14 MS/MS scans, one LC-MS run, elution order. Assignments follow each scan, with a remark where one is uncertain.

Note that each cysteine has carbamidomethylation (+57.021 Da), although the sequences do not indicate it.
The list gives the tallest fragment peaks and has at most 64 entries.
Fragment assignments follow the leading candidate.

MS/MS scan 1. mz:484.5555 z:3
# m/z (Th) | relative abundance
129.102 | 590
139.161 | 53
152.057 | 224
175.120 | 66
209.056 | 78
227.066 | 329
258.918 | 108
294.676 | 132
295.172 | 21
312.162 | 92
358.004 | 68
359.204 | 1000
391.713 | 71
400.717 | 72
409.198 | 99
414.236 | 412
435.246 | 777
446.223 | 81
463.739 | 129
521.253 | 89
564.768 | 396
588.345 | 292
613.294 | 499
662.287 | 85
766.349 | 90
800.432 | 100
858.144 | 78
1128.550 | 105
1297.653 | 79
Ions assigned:
y1	175.120
y5(2+)	294.676
b3-18	295.172
y3	359.204
y7-18(2+)	391.713
y7(2+)	400.717
internal TKPS	414.236
y9-98(2+)	463.739
y10-98(2+)	521.253
y11-98(2+)	564.768
y5	588.345
y12-98(2+)	613.294
y12(2+)	662.287
b8-98	766.349
y7	800.432
y11-98	1128.550
Best candidate: KPSDGS[Phospho]PDTKPSR
Match confidence: 0.99
Also possible: -
Monoisotopic mass: 1450.6453 Da; Matched intensity: 57%; Cleavages seen: 5 of 12; Protein: Proline-rich protein PRCC (PRCC, Q92733); Position in protein: 207-219

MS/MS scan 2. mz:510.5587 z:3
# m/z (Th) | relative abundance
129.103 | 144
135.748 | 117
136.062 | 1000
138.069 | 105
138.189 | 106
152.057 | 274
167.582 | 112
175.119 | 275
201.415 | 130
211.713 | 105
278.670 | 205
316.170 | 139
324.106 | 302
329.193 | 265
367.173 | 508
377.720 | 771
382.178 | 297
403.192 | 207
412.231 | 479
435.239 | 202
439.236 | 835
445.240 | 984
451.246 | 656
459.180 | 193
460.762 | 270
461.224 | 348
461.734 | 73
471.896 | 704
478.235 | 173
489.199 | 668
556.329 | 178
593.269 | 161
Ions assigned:
y1	175.119
y4(2+)	278.670
b2	324.106
y5(2+)	329.193
y6(2+)	377.720
y7-98(2+)	412.231
y7(2+)	461.224
y4	556.329
Best candidate: RS[Phospho]PTSS[Phospho]PTPQRR
Match confidence: 0.85
Also possible: RSPTS[Phospho]S[Phospho]PTPQRR (prob. 0.10)
Monoisotopic mass: 1528.6549 Da; Matched intensity: 26%; Cleavages seen: 6 of 11; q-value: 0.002; Protein: Dynamin-1 (DNM1, Q05193); Position in protein: 773-784

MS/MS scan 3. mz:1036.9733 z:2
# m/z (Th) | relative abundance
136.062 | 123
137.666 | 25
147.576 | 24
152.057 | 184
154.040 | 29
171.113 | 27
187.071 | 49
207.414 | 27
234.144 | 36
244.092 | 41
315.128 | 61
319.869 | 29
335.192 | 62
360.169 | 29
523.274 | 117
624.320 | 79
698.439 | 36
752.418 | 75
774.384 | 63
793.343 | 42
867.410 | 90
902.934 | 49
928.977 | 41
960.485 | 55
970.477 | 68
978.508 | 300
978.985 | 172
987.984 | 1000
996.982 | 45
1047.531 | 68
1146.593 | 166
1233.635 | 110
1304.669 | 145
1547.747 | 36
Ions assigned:
b2	171.113
internal GE	187.071
y2	234.144
internal GEG	244.092
internal GAGE	315.128
y3	335.192
y5	523.274
y6	624.320
y7	752.418
y16-98(2+)	774.384
y18-98(2+)	867.410
y19-98(2+)	902.934
y9-18	960.485
y9	978.508
precursor-98(2+)	987.984
y10-98	1047.531
y11-98	1146.593
y12-98	1233.635
y13-98	1304.669
y16-98	1547.747
Best candidate: LGAGEGGEASVS[Phospho]PEKTSTTSK
Match confidence: 0.98
Also possible: -
Monoisotopic mass: 2071.9311 Da; Matched intensity: 75%; Cleavages seen: 7 of 20; Protein: Treacle protein (TCOF1, Q13428); Position in protein: 1367-1387

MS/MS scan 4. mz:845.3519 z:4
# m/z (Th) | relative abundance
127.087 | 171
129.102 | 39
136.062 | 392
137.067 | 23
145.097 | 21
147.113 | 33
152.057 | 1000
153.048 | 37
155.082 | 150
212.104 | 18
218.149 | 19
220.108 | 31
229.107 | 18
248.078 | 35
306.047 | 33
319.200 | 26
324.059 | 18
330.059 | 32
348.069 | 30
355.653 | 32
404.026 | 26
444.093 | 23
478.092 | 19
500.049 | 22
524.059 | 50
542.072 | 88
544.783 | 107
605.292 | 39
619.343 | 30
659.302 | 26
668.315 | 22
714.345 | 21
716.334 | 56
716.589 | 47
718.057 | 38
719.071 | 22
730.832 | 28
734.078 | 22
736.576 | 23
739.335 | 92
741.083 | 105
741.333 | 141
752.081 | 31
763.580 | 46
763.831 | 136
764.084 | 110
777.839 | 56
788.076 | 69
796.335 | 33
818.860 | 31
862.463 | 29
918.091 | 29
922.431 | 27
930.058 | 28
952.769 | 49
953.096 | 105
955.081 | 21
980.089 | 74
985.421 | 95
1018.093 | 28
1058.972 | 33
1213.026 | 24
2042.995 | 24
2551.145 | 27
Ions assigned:
y1-18	129.102
y1	147.113
b2-98	155.082
b3-98	212.104
y2	218.149
y3	319.200
y10(2+)	544.783
y6	619.343
y12-18(2+)	659.302
y12(2+)	668.315
y15(2+)	818.860
y8	862.463
y26(3+)	930.058
Best candidate: AT[Phospho]GPPSQNSNIGTGRGS[Phospho]EGDCSPEDKNSVTAK
Match confidence: 0.15
Also possible: AT[Phospho]GPPSQNS[Phospho]NIGTGRGSEGDCSPEDKNSVTAK (prob. 0.10); ATGPPS[Phospho]QNSNIGTGRGS[Phospho]EGDCSPEDKNSVTAK (prob. 0.10); ATGPPSQNS[Phospho]NIGTGRGS[Phospho]EGDCSPEDKNSVTAK (prob. 0.10); other (prob. 0.55)

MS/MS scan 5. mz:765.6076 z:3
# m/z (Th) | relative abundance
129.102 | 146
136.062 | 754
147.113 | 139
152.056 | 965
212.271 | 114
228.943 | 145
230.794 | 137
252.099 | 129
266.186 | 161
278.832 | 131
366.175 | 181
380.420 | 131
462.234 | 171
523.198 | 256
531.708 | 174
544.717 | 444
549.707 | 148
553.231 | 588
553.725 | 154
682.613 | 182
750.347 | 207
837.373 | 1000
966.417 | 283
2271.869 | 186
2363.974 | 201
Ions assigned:
y1-18	129.102
y1	147.113
b3	366.175
y3	462.234
y6	750.347
y7	837.373
y8	966.417
Best candidate: LDHGEES[Phospho]NES[Phospho]AESSSNWEK
Match confidence: 0.90
Also possible: -
Monoisotopic mass: 2293.8050 Da; Matched intensity: 30%; Cleavages seen: 6 of 18; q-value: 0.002; Protein: SWI/SNF-related matrix-associated actin-dependent regulator of chromatin subfamily A containing DEAD/H box 1 (SMARCAD1, Q9H4L7); Position in protein: 233-251

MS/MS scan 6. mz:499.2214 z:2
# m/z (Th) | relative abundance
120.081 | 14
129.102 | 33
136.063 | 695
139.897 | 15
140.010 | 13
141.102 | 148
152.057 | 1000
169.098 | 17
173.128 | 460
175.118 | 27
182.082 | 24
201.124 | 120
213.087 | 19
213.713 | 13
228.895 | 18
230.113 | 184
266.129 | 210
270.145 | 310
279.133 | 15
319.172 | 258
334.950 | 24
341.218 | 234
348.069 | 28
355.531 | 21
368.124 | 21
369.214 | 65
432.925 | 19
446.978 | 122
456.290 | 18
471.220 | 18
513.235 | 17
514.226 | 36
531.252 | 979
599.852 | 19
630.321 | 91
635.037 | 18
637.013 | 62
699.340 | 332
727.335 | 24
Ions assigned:
a2	173.128
y1	175.118
b2	201.124
internal PD	213.087
y5(2+)	266.129
b3-98	270.145
y3	319.172
b3	368.124
b4-98	369.214
y5-18	513.235
y5-17	514.226
y5	531.252
y6	630.321
y7-98	699.340
Best candidate: SLS[Phospho]VPDSGR
Match confidence: 0.99
Also possible: -
Monoisotopic mass: 996.4277 Da; Matched intensity: 51%; Cleavages seen: 5 of 8; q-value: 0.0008; Protein: GRB10-interacting GYF protein 1 (GIGYF1, O75420); Position in protein: 636-644

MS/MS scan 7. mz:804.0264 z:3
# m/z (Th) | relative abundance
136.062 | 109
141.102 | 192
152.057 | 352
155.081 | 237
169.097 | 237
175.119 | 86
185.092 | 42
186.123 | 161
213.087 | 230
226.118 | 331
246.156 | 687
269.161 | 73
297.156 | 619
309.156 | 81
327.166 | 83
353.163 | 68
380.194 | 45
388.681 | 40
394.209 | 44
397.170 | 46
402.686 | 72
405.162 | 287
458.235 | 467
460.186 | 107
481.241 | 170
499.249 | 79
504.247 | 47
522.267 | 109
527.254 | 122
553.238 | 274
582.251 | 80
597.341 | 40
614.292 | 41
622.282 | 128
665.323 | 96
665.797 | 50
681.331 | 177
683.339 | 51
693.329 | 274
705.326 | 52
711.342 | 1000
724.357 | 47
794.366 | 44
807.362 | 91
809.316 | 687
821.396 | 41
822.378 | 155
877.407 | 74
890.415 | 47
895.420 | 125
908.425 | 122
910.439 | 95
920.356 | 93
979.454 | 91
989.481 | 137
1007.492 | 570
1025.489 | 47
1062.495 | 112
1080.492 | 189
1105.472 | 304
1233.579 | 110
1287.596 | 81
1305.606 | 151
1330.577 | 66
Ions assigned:
internal AP-28	141.102
internal PG	155.081
internal AP	169.097
y1	175.119
internal PS	185.092
internal PD	213.087
internal QP	226.118
y2	246.156
internal PAQ	297.156
internal PGAT	327.166
internal PAQP	394.209
internal PDPS	397.170
y7(2+)	405.162
y4	458.235
y8-18(2+)	460.186
internal PAQPS	481.241
internal PGATAT	499.249
y10-98(2+)	504.247
internal PGAPAQ	522.267
y5-98	527.254
y10(2+)	553.238
b7	582.251
y6-98	614.292
y13(2+)	665.797
y7-98	711.342
b10	807.362
y7	809.316
y9-98	910.439
y8-17	920.356
b12	979.454
y10-98	1007.492
b13-18	1062.495
b13	1080.492
y10	1105.472
b16-18	1287.596
b16	1305.606
y13	1330.577
Best candidate: GGAPDPSPGATATPGAPAQPSS[Phospho]PDAR
Match confidence: 0.95
Also possible: -
Monoisotopic mass: 2409.0598 Da; Matched intensity: 75%; Cleavages seen: 9 of 25; Protein: Zinc finger and BTB domain-containing protein 7A (ZBTB7A, O95365); Position in protein: 505-530

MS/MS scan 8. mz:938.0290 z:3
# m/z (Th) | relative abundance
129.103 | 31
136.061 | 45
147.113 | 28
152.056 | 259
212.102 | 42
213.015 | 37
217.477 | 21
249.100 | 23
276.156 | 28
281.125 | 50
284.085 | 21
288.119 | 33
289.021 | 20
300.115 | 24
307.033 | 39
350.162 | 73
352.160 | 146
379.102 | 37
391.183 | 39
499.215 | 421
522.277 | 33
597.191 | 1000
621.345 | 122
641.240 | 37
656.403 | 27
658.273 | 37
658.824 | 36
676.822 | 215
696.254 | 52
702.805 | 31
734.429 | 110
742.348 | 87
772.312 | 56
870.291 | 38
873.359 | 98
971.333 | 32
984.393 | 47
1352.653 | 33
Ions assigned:
y1-18	129.103
y1	147.113
y2	276.156
y3	391.183
b4	522.277
b5	621.345
b12(2+)	676.822
b6	734.429
b13(2+)	742.348
y7-98	870.291
y8-98	971.333
b12	1352.653
Best candidate: KQQHVISTEEGDMMETNS[Phospho]T[Phospho]DDEK
Match confidence: 0.65
Also possible: KQQHVISTEEGDMMET[Phospho]NS[Phospho]TDDEK (prob. 0.15); KQQHVISTEEGDMMET[Phospho]NST[Phospho]DDEK (prob. 0.10)
Protein: Histone deacetylase complex subunit SAP130 (SAP130, Q9H0E3); Position in protein: 838-860

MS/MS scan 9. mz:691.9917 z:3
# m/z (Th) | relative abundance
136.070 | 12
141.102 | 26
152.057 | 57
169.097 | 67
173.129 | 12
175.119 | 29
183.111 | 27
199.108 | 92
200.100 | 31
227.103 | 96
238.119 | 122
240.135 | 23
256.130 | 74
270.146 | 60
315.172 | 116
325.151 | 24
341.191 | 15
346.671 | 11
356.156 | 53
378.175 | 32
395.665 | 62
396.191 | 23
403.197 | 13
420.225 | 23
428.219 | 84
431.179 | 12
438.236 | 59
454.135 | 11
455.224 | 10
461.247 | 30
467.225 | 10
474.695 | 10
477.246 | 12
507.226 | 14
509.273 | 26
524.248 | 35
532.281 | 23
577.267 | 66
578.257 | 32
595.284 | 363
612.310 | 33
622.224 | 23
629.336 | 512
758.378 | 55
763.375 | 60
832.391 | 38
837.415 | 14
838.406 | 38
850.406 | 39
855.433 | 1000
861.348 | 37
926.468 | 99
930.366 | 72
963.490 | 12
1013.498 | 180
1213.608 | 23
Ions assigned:
internal PA-28	141.102
internal PA	169.097
y1	175.119
internal PE-28	199.108
b2	200.100
internal PE	227.103
internal PAS-18	238.119
internal PAA	240.135
internal PAS	256.130
y6(2+)	315.172
b4-98	356.156
y8(2+)	428.219
b4	454.135
y9-17(2+)	455.224
y4	461.247
b6-98	524.248
y5	532.281
b7-98	595.284
y6-17	612.310
b6	622.224
y6	629.336
y7	758.378
b9-98	763.375
y8-18	837.415
y8-17	838.406
b10-98	850.406
y8	855.433
b9	861.348
y9	926.468
b10-18	930.366
b11-98	963.490
y10	1013.498
y12	1213.608
Best candidate: AQSS[Phospho]PAAPASLSAPEPASQAR
Match confidence: 0.70
Also possible: AQS[Phospho]SPAAPASLSAPEPASQAR (prob. 0.25)
Protein: Histone deacetylase 7 (HDAC7, Q8WUI4); Position in protein: 484-504

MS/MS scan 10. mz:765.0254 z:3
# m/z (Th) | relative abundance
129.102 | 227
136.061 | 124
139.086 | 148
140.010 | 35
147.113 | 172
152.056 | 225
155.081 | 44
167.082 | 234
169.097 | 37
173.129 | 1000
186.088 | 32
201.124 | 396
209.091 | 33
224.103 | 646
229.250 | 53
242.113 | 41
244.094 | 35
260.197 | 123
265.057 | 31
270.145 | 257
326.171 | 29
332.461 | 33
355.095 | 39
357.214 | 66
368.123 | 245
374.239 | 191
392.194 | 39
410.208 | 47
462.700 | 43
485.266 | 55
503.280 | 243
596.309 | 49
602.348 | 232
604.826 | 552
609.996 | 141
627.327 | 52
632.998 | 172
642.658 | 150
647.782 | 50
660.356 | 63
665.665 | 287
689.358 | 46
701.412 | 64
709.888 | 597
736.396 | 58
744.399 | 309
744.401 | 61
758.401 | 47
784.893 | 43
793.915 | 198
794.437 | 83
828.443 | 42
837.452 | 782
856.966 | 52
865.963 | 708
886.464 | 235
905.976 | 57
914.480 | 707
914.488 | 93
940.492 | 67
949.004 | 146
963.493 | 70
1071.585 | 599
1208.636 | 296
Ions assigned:
y1-18	129.102
y1	147.113
internal PG	155.081
a2	173.129
internal GQ	186.088
b2	201.124
internal PGS-18	224.103
internal PGS	242.113
internal EN	244.094
y2	260.197
internal S[Phospho]P	265.057
b3-98	270.145
y3-17	357.214
b3	368.123
y3	374.239
y4-18	485.266
y4	503.280
y11-17(2+)	596.309
y5	602.348
y11(2+)	604.826
y18(3+)	642.658
y6	701.412
y13(2+)	709.888
y14-98(2+)	744.401
y16-98(2+)	837.452
y17-98(2+)	865.963
y18-98(2+)	914.488
y18(2+)	963.493
y10	1071.585
y11	1208.636
Best candidate: TVS[Phospho]PGSVS[Phospho]PIHGQGQVVENLK
Match confidence: 0.95
Also possible: -
Monoisotopic mass: 2292.0552 Da; Matched intensity: 67%; Cleavages seen: 11 of 20; Protein: Intersectin-2 (ITSN2, Q9NZM3); Position in protein: 882-902

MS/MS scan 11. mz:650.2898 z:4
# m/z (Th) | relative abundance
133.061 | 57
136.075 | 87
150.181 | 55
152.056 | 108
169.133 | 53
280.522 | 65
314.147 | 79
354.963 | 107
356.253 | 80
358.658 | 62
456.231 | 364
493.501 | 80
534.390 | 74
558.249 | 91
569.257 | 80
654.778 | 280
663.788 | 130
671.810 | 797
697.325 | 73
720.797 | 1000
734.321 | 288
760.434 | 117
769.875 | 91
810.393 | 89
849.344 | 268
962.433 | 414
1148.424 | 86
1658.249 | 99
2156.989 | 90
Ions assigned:
Y immonium	136.075
y6-18(2+)	358.658
y4	456.231
b10-98(2+)	558.249
b11-18(2+)	654.778
b12-98(2+)	671.810
b12(2+)	720.797
y6	734.321
b14-98(2+)	769.875
y7	849.344
y8	962.433
Best candidate: RDS[Phospho]FDDRGPSLNPVLDYDHGSR
Match confidence: 0.55
Also possible: RDSFDDRGPS[Phospho]LNPVLDYDHGSR (prob. 0.30)
Protein: Matrin-3 (MATR3, P43243); Position in protein: 186-207

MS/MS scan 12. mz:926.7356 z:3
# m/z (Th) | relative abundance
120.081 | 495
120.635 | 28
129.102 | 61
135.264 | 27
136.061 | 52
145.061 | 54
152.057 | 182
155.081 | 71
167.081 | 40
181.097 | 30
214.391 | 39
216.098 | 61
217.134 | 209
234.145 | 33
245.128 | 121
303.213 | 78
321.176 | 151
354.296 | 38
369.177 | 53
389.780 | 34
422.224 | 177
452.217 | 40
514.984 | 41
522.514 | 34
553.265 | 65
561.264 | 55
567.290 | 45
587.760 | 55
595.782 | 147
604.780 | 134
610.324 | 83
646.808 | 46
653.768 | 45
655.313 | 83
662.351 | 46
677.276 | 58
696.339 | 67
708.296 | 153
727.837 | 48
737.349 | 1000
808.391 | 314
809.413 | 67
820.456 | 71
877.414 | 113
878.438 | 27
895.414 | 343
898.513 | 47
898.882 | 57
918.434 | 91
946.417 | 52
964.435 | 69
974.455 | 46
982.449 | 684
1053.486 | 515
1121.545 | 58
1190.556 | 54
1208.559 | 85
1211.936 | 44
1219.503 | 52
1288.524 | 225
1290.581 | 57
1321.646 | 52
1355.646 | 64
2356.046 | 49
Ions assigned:
F immonium	120.081
y1-18	129.102
internal GS	145.061
internal SQ	216.098
a2	217.134
y2	234.145
b2	245.128
y3	321.176
y7(2+)	369.177
y4	422.224
internal PPQE	452.217
y5	553.265
b5	567.290
internal PPPQEL	662.351
b6	696.339
y15-18(2+)	727.837
y7	737.349
y8	808.391
b7	809.413
y9-18	877.414
b8-98	878.438
y9	895.414
y10-18	964.435
y10	982.449
y11	1053.486
b11-98	1208.559
b10	1219.503
b11-18	1288.524
Best candidate: FPPPQELS[Phospho]QDSFGSQASSAPSMTSSK
Match confidence: 0.98
Also possible: -
Monoisotopic mass: 2777.1892 Da; Matched intensity: 69%; Cleavages seen: 14 of 25; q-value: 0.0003; Protein: AT-rich interactive domain-containing protein 1A (ARID1A, O14497); Position in protein: 597-622

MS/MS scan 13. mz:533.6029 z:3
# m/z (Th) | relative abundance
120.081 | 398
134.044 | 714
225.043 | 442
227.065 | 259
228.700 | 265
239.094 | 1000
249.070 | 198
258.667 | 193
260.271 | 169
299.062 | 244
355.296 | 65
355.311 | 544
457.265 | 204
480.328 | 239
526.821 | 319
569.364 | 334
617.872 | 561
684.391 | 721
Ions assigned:
F immonium	120.081
y1	134.044
y2	249.070
b4	480.328
b9-98(2+)	526.821
b12-98(2+)	684.391
Best candidate: RLPIFSRLS[Phospho]ISDD
Match confidence: 0.60
Also possible: RLPIFS[Phospho]RLSISDD (prob. 0.25); other (prob. 0.15)

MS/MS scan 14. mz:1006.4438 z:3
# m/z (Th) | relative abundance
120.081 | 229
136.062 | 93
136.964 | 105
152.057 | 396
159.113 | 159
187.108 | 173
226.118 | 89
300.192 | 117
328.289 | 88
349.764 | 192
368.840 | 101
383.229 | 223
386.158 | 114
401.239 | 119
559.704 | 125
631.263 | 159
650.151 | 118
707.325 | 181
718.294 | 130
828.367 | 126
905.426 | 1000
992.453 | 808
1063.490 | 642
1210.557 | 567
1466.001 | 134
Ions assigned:
F immonium	120.081
a2	159.113
b2	187.108
b3	300.192
b4-18	383.229
b4	401.239
y6	707.325
b7	828.367
y8	905.426
y9	992.453
y10	1063.490
y11	1210.557
Best candidate: SVITYS[Phospho]PTTGTCQMSLFASPTSSEEQK
Match confidence: 0.50
Also possible: SVITYSPTTGTCQMS[Phospho]LFASPTSSEEQK (prob. 0.10); SVITYSPT[Phospho]TGTCQMSLFASPTSSEEQK (prob. 0.05); SVITYSPTT[Phospho]GTCQMSLFASPTSSEEQK (prob. 0.05); other (prob. 0.30)

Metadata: The biological material was derived from Homo sapiens. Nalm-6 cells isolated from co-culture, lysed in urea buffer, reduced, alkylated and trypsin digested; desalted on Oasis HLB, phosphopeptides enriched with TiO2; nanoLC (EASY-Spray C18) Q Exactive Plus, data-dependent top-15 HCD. Sample details: strain: Nalm-6; material: leukaemia cells isolated from co-culture; health: acute lymphoblastic leukaemia; medium: RPMI 1640 with 10% FBS; extract: phosphopeptides (TiO2 enrichment). Enzyme used for proteolysis: trypsin.